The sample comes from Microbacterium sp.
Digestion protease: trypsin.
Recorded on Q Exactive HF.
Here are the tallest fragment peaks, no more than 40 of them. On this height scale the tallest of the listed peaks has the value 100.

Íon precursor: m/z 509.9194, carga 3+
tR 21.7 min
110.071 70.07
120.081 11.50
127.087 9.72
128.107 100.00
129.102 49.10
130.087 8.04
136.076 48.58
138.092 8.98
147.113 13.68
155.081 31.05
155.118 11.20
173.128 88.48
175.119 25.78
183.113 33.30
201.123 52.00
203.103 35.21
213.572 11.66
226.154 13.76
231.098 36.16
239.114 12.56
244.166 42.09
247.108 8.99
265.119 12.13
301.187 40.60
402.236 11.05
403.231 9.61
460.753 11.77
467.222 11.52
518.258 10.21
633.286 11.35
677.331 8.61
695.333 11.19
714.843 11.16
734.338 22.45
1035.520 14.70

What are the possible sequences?
#1 VTEYDGRGTFTGPK	secure, 99%

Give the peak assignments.
173.128,a2
201.123,b2
129.102,y1-H2O
136.076,imm(Y)
244.166,y2
301.187,y3
231.098,internal TE
203.103,internal TE-CO
183.113,b2-H2O
155.081,internal GP
1035.520,y10
226.154,y2-H2O
147.113,y1
460.753,y9^2
120.081,imm(F)
714.843,y13^2
402.236,y4
518.258,y10^2
127.087,internal GP-CO
130.087,y1-NH3